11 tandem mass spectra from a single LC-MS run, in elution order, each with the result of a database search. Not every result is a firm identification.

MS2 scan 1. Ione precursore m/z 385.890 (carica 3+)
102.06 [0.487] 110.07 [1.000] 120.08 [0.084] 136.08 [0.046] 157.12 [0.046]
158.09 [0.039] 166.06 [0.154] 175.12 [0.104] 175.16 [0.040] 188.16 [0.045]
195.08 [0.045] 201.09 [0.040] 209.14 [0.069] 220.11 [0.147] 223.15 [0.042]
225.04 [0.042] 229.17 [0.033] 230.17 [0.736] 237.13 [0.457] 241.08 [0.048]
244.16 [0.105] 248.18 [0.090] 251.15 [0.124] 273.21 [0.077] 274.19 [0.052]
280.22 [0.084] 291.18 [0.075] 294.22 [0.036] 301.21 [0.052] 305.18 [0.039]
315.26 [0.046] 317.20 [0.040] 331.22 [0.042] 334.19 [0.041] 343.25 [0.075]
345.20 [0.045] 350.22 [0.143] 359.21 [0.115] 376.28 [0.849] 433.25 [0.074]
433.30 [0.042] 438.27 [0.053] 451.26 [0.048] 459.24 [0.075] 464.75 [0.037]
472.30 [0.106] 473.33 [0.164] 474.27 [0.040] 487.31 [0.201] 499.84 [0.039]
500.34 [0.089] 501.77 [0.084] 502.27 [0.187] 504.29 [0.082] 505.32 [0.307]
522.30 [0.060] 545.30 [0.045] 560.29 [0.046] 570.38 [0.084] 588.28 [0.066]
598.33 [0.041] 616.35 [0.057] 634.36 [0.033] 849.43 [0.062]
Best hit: VHLTAEEK(tmt)
Probability correct: 99%
Calculated mass: 1154.6498 Da
Measured neutral mass: 1154.648 Da
Explained peaks: 102.06 -> imm E, 110.07 -> imm H, 201.09 -> int(AE), 209.14 -> a2, 223.15 -> int(HL-28), 230.17 -> cleaved tag, 237.13 -> b2, 244.16 -> y2-18^2+, 251.15 -> int(HL), 350.22 -> b3, 376.28 -> y1, 433.25 -> b4-18, 451.26 -> b4, 487.31 -> y2-18, 504.29 -> b5-18, 505.32 -> y2, 522.30 -> b5, 616.35 -> y3-18, 634.36 -> y3

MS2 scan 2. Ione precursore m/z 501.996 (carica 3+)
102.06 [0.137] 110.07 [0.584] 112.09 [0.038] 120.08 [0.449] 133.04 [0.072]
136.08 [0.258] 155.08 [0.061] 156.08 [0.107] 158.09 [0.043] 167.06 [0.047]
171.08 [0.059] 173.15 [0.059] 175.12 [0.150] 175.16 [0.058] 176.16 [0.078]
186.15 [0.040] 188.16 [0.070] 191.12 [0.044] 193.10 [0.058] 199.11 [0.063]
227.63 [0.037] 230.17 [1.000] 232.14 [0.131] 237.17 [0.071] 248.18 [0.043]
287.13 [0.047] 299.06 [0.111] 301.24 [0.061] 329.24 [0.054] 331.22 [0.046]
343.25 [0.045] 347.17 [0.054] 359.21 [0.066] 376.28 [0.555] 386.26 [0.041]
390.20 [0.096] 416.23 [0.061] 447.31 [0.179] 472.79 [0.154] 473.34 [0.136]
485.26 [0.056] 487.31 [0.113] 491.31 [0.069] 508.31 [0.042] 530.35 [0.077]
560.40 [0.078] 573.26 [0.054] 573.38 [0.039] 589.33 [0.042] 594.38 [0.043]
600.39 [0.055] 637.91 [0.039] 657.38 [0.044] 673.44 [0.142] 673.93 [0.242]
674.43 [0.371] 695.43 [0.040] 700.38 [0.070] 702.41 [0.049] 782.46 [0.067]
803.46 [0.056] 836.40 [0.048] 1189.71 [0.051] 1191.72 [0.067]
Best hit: (tmt)-EIK(tmt)N(deam)ALK(tmt)
Probability correct: 30%
Measured neutral mass: 1502.966 Da
Explained peaks: 102.06 -> imm E, 230.17 -> cleaved tag, 331.22 -> a1, 359.21 -> b1, 376.28 -> y1, 472.79 -> b4^2+, 508.31 -> b5^2+, 560.40 -> y3, 573.38 -> y6^2+

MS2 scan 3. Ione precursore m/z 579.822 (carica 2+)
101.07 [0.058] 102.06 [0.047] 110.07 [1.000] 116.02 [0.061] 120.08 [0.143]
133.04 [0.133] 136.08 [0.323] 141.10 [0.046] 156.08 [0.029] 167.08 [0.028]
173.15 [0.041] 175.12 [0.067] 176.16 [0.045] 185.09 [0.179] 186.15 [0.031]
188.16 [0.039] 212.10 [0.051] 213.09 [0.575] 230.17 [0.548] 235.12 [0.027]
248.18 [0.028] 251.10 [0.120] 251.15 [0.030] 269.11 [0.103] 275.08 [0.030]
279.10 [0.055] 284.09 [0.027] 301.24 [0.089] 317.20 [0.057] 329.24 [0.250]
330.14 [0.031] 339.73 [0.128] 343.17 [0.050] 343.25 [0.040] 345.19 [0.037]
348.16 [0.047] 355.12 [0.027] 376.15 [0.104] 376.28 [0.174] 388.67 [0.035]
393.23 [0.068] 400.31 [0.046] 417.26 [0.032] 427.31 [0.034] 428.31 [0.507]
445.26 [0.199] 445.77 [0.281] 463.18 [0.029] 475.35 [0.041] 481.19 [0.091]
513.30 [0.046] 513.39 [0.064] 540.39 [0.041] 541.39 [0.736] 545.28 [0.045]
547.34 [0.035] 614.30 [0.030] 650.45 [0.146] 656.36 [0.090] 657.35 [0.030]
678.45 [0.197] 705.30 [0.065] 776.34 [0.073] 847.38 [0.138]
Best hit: (tmt)-VVLHPDYS
Probability correct: 90%
Calculated mass: 1157.6284 Da
Measured neutral mass: 1157.629 Da
Explained peaks: 110.07 -> imm H, 136.08 -> imm Y, 185.09 -> int(PD-28), 213.09 -> int(PD), 230.17 -> cleaved tag, 235.12 -> int(HP), 251.10 -> y2-18, 251.15 -> int(LH), 269.11 -> y2, 279.10 -> int(DY), 301.24 -> a1, 329.24 -> b1, 339.73 -> b4^2+, 376.15 -> int(PDY), 400.31 -> a2, 428.31 -> b2, 445.77 -> b6^2+, 463.18 -> y4-18, 481.19 -> y4, 513.39 -> a3, 541.39 -> b3, 650.45 -> a4, 678.45 -> b4

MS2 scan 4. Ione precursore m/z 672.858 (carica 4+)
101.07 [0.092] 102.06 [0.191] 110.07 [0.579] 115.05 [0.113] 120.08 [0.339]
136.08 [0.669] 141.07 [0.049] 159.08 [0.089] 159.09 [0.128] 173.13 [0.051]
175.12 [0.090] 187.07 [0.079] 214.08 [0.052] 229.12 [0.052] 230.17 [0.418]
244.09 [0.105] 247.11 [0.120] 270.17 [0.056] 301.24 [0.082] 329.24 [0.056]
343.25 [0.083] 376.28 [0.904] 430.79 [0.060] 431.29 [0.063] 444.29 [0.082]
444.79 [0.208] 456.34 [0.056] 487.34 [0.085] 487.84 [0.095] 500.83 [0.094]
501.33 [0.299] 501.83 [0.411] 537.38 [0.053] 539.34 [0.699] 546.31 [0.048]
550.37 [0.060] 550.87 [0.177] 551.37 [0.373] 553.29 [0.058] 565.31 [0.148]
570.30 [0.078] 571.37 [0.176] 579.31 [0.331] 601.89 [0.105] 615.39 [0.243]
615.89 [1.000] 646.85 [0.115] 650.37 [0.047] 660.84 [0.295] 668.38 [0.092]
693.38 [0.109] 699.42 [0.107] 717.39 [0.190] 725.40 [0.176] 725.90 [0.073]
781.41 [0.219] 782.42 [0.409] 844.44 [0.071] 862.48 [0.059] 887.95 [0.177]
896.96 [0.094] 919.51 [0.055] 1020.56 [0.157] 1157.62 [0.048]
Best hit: (tmt)-LIDQYGTHYLQSGSLGGEYK(tmt) isolated at M+1
Probability correct: 99%
Calculated mass: 2686.4008 Da
Measured neutral mass: 2687.403 Da (M+1 peak)
Explained peaks: 101.07 -> imm Q, 102.06 -> imm E, 110.07 -> imm H, 115.05 -> int(GG), 136.08 -> imm Y, 141.07 -> int(GT-18), 159.08 -> int(GT), 187.07 -> int(GE), 229.12 -> int(ID), 230.17 -> cleaved tag, 244.09 -> int(DQ), 270.17 -> y2^2+, 343.25 -> b1, 376.28 -> y1, 456.34 -> b2, 539.34 -> y2, 570.30 -> b8-18^2+, 571.37 -> b3, 579.31 -> b8^2+, 650.37 -> y3-18, 660.84 -> b9^2+, 668.38 -> y3, 699.42 -> b4, 717.39 -> b10^2+, 725.40 -> y4, 781.41 -> b11^2+, 782.42 -> y5, 844.44 -> b13-18^2+, 862.48 -> b5, 887.95 -> b14-18^2+, 896.96 -> b14^2+, 919.51 -> b6, 1020.56 -> b7, 1157.62 -> b8

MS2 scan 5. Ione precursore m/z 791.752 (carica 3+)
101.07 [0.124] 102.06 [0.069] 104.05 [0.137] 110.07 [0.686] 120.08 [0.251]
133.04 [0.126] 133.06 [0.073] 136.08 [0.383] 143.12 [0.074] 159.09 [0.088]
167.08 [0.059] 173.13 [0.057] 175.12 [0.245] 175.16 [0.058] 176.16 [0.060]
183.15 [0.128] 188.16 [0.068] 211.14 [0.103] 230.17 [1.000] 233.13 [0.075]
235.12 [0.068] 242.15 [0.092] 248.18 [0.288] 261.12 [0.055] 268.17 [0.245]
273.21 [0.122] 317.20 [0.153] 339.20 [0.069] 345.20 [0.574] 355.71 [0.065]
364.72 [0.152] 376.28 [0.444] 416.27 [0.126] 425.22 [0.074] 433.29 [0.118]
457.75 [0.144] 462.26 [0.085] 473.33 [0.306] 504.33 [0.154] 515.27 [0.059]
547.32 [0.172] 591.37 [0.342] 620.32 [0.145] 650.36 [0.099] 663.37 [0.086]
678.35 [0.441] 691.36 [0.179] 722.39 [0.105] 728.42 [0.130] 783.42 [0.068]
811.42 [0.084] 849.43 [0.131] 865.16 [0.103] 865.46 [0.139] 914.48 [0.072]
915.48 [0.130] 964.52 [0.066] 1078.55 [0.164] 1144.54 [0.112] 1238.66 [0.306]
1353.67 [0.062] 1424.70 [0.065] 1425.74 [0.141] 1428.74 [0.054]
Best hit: (tmt)-SVMMLPLGAVDDGEHSQK(tmt) isolated at M+1
Probability correct: 99%
Calculated mass: 2371.2281 Da
From protein: Carnosine dipeptidase 1 (CNDP1, A0A8C0LUC6)
Taxon: Canis lupus
Measured neutral mass: 2372.234 Da (M+1 peak)
Explained peaks: 101.07 -> imm Q, 102.06 -> imm E, 104.05 -> imm M, 110.07 -> imm H, 230.17 -> cleaved tag, 242.15 -> int(LGA), 268.17 -> int(PLG), 317.20 -> b1, 339.20 -> int(PLGA), 355.71 -> y4-18^2+, 364.72 -> y4^2+, 376.28 -> y1, 416.27 -> b2, 457.75 -> y6^2+, 504.33 -> y2, 515.27 -> y7^2+, 591.37 -> y3, 650.36 -> a4, 678.35 -> b4, 728.42 -> y4, 914.48 -> y6, 1144.54 -> y8, 1353.67 -> y11-18

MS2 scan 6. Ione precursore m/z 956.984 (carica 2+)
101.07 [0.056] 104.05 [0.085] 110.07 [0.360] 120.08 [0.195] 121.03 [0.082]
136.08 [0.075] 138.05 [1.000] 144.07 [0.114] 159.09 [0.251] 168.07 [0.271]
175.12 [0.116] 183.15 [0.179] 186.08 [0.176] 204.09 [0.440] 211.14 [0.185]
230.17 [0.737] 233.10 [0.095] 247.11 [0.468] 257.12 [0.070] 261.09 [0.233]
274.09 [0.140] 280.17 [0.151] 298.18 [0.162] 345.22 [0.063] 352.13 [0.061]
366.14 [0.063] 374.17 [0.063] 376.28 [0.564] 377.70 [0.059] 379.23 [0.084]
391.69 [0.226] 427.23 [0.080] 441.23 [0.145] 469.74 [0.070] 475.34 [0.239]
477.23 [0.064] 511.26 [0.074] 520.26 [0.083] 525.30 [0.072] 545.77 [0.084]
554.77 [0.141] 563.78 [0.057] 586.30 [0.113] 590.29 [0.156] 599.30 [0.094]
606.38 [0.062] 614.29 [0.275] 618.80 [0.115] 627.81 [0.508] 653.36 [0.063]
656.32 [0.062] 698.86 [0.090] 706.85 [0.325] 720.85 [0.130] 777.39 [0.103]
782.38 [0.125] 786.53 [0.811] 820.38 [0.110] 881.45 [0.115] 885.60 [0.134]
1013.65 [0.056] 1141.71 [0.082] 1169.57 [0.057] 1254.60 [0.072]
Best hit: (tmt)-SC(cam)HPAVGTSAGWIIPM
Probability correct: 99%
Calculated mass: 1911.9538 Da
Measured neutral mass: 1911.953 Da
Explained peaks: 104.05 -> imm M, 110.07 -> imm H, 159.09 -> imm W, 230.17 -> cleaved tag, 247.11 -> y2, 477.23 -> b2, 511.26 -> b8-18^2+, 520.26 -> b8^2+, 554.77 -> b9-18^2+, 563.78 -> b9^2+, 586.30 -> a3, 590.29 -> b10-18^2+, 599.30 -> b10^2+, 614.29 -> b3, 618.80 -> b11-18^2+, 627.81 -> b11^2+, 720.85 -> b12^2+, 777.39 -> b13^2+, 782.38 -> b5, 881.45 -> b6, 1254.60 -> b11

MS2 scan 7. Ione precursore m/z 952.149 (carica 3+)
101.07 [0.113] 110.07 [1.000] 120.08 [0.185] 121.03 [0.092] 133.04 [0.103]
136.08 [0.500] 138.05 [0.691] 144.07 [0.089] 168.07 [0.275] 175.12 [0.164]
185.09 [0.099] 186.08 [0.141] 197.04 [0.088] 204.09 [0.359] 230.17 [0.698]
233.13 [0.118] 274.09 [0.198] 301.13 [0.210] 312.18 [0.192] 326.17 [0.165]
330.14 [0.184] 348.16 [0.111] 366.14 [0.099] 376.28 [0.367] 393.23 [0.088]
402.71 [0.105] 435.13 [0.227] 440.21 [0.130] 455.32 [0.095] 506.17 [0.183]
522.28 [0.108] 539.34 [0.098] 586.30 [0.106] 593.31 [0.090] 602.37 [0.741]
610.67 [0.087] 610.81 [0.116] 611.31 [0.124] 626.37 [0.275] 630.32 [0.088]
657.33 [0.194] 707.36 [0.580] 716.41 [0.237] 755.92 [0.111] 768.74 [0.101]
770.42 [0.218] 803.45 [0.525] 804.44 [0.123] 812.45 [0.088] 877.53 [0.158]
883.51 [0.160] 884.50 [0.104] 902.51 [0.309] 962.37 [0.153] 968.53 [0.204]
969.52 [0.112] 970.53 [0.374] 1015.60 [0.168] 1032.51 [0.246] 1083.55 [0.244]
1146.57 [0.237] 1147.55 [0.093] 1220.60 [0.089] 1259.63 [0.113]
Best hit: (tmt)-YEANPLDNIIFDHN(deam)DNISYK(tmt)
Probability correct: 85%
Close rivals: (tmt)-YEANPLDNIIFDHNDN(deam)ISYK(tmt) - 15%
These differ only in where the modification sits.
Calculated mass: 2853.4227 Da
From protein: Complement factor H (CFH, A0A8C0S2A6)
Taxon: Canis lupus
Measured neutral mass: 2853.425 Da
Explained peaks for the first candidate: 110.07 -> imm H, 120.08 -> imm F, 136.08 -> imm Y, 230.17 -> cleaved tag, 326.17 -> int(PLD), 376.28 -> y1, 393.23 -> b1, 440.21 -> int(NPLD), 522.28 -> b2, 539.34 -> y2, 593.31 -> b3, 610.81 -> y8^2+, 611.31 -> y8^2+ M+1, 626.37 -> y3, 707.36 -> b4, 968.53 -> y6, 1032.51 -> b7, 1083.55 -> y7, 1146.57 -> b8, 1220.60 -> y8, 1259.63 -> b9

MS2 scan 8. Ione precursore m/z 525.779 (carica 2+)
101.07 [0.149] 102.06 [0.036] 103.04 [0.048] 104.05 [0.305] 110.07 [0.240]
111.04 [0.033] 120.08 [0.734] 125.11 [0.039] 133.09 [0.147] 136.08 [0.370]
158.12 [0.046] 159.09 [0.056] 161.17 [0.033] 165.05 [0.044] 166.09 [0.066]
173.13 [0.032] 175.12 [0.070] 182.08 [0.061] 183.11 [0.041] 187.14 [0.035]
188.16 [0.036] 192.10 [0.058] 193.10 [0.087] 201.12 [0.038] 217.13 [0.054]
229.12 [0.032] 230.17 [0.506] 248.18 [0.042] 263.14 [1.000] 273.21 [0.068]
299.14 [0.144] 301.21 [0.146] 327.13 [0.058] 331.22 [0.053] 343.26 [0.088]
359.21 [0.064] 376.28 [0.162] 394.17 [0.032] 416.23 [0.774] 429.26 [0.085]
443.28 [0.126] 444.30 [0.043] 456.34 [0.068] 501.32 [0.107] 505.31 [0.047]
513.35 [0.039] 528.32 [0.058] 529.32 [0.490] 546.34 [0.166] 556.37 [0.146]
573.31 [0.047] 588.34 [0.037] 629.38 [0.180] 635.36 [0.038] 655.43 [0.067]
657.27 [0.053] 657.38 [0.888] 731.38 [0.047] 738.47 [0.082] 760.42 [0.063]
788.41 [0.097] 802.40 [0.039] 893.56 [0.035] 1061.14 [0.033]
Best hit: (tmt)-ADIQMPF
Probability correct: 95%
Calculated mass: 1049.5419 Da
Measured neutral mass: 1049.543 Da
Explained peaks: 101.07 -> imm Q, 104.05 -> imm M, 120.08 -> imm F, 166.09 -> y1, 201.12 -> int(DI-28), 229.12 -> int(DI), 230.17 -> cleaved tag, 263.14 -> y2, 273.21 -> a1, 301.21 -> b1, 416.23 -> b2, 501.32 -> a3, 529.32 -> b3, 629.38 -> a4, 657.38 -> b4, 760.42 -> a5, 788.41 -> b5

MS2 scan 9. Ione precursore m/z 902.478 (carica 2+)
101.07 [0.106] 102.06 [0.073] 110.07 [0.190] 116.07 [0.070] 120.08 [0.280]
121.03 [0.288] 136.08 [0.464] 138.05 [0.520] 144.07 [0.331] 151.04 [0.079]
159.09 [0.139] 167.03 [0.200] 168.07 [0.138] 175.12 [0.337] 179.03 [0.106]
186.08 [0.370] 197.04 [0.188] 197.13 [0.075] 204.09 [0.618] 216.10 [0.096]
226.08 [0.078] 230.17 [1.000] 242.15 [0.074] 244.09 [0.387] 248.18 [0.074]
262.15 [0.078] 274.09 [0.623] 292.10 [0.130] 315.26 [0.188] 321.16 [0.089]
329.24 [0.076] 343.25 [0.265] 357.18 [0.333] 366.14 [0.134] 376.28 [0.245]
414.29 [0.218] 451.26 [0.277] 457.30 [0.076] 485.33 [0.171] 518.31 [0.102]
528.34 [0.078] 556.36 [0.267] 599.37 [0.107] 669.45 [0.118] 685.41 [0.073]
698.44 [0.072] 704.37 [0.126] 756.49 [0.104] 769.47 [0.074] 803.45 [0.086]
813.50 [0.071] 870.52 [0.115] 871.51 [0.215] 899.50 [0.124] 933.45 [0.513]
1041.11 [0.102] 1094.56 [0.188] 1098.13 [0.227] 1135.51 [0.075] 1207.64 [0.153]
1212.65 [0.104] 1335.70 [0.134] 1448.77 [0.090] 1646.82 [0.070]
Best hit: (tmt)-LAAAISN(deam)FGYDLYR
Probability correct: 99%
Calculated mass: 1802.9406 Da
From protein: Serpin family F member 1 (SERPINF1, A0A8C0PWC9)
Taxon: Canis lupus
Measured neutral mass: 1802.941 Da
Explained peaks: 120.08 -> imm F, 136.08 -> imm Y, 175.12 -> y1, 230.17 -> cleaved tag, 315.26 -> a1, 321.16 -> y2-17, 343.25 -> b1, 414.29 -> b2, 451.26 -> y3, 485.33 -> b3, 556.36 -> b4, 669.45 -> b5, 756.49 -> b6, 871.51 -> b7, 933.45 -> y7, 1135.51 -> y9, 1448.77 -> b12-18

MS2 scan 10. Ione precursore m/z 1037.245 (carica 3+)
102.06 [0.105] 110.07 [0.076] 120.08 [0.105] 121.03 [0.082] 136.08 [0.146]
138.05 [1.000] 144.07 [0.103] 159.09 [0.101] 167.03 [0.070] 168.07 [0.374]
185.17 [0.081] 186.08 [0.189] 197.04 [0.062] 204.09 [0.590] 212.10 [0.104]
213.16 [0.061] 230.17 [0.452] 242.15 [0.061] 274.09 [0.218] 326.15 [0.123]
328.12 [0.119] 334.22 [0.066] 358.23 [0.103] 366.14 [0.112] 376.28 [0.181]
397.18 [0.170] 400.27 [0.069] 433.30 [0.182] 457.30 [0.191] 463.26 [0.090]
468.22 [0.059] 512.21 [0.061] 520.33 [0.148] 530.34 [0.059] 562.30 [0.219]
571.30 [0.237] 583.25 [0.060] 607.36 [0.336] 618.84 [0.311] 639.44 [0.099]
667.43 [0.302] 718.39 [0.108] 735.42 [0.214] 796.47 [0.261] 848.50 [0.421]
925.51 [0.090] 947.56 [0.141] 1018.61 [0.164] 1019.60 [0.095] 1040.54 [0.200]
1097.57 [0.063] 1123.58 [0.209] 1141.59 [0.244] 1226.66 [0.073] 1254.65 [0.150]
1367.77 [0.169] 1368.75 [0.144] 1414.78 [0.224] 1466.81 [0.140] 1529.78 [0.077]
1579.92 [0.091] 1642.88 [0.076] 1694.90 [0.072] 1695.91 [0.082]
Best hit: (tmt)-GLGPIEEDTILVIDPNNAAVLQSSGK(tmt) isolated at M+1
Probability correct: 99%
Calculated mass: 3107.7120 Da
From protein: Peptidylglycine alpha-amidating monooxygenase (PAM, A0A8C0N7U8)
Taxon: Canis lupus
Measured neutral mass: 3108.713 Da (M+1 peak)
Explained peaks: 102.06 -> imm E, 185.17 -> int(LV-28), 212.10 -> int(PN), 213.16 -> int(LV), 230.17 -> cleaved tag, 242.15 -> int(LQ), 326.15 -> int(PNN), 376.28 -> y1, 397.18 -> int(PNNA), 400.27 -> b2, 433.30 -> y2, 457.30 -> b3, 520.33 -> y3, 607.36 -> y4, 639.44 -> a5, 667.43 -> b5, 718.39 -> y5-17, 735.42 -> y5, 796.47 -> b6, 848.50 -> y6, 925.51 -> b7, 947.56 -> y7, 1018.61 -> y8, 1040.54 -> b8, 1123.58 -> b9-18, 1141.59 -> b9, 1254.65 -> b10, 1367.77 -> b11, 1414.78 -> y12, 1466.81 -> b12, 1529.78 -> y13, 1579.92 -> b13, 1642.88 -> y14

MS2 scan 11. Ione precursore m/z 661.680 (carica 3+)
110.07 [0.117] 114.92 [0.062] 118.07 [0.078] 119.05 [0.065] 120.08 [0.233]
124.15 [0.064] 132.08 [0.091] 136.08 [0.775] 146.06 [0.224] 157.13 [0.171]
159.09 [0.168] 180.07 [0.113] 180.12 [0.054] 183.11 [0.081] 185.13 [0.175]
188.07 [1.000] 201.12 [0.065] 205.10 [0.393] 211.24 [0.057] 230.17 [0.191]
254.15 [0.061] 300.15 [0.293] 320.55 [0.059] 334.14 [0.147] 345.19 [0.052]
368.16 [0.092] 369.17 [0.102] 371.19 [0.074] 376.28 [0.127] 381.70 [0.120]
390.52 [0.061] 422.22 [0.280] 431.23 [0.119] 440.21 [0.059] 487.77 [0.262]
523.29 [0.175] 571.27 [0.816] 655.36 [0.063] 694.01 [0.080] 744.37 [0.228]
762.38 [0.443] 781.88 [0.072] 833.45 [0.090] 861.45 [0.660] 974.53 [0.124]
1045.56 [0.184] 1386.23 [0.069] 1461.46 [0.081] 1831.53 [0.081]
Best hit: (tmt)-STQDTVIALDALSAYW
Probability correct: 90%
Calculated mass: 1982.0200 Da
Measured neutral mass: 1982.018 Da
Explained peaks: 136.08 -> imm Y, 159.09 -> imm W, 205.10 -> y1, 230.17 -> cleaved tag, 300.15 -> int(ALD), 368.16 -> y2, 371.19 -> int(ALDA), 744.37 -> b5-18, 762.38 -> b5, 833.45 -> a6, 861.45 -> b6, 974.53 -> b7, 1045.56 -> b8

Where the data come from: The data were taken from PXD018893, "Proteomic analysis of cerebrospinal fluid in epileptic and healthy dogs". The sample analysed here came from Canis lupus familiaris. Sample details: material: cerebrospinal fluid. The protease here was trypsin. Instrument: Q Exactive Plus.